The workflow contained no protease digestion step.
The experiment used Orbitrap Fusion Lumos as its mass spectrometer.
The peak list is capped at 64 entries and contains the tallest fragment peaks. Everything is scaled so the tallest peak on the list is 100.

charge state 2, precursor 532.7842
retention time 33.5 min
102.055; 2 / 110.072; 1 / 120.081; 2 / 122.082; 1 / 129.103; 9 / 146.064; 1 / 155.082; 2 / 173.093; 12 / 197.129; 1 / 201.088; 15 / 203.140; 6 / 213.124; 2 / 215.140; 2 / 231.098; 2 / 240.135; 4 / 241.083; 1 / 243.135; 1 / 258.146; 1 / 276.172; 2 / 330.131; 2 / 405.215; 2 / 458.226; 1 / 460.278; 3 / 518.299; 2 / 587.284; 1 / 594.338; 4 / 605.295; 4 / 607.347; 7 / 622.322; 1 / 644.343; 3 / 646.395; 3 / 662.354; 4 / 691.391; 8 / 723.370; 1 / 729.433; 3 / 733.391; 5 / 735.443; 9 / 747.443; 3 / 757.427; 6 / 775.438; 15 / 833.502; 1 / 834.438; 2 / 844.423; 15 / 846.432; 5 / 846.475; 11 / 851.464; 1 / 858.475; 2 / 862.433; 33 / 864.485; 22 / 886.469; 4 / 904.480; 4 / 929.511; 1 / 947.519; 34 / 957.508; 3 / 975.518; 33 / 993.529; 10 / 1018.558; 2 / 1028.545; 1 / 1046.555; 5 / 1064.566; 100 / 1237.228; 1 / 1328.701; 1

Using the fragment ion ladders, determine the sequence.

Precursor: m/z 532.7842; charge: 2+; neutral mass: 1063.554 Da.

Starting from water plus a proton (19.018), the y series reads from the C-terminus:
y2 203.140: +184.122 = a gap that fits A + L/I (order open)
y4 460.278: +257.138 = a gap that fits E + K, or R + T (order open)
y5 607.347: +147.069 = F
y6 735.443: +128.096 = K
y7 864.485: +129.042 = E
y8 993.529: +129.044 = E
From the end of the y ladder to the whole peptide (MH+): 71.03 = A

b series, read from the N-terminus, starting from a proton (1.007):
b2 201.088: +200.081 = a gap that fits A + E, or C + P (order open)
b3 330.131: +129.043 = E
b4 458.226: +128.095 = K
b5 605.295: +147.069 = F
b6 733.391: +128.096 = K
b7 862.433: +129.042 = E
b8 975.518: +113.085 = L/I
The last b ion falls 71.03 short of MH+ minus water, which corresponds to A

The peptide assignment is AEEKFKEIA, for which the calculated mass is 1063.555 Da. The masses do not tell L from I, so that choice is not read from the ladders.

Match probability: 0.99
Annotated peaks: 1064.57 [parent], 947.52 [a8], 975.52 [b8], 862.43 [b7], 864.49 [y7], 844.42 [b7-18], 201.09 [b2], 173.09 [a2], 846.48 [y7-18], 993.53 [y8], 735.44 [y6], 607.35 [y5], 203.14 [y2], 733.39 [b6], 605.30 [b5], 240.14 [internal EK-18], 460.28 [y4], 957.51 [b8-18], 834.44 [a7], 330.13 [b3], 518.30 [internal FKEI], 120.08 [immonium F], 405.22 [internal EKF], 102.06 [immonium E], 276.17 [internal KF], 215.14 [internal EI-28], 587.28 [b5-18], 458.23 [b4], 258.15 [internal EK], 243.14 [internal EI]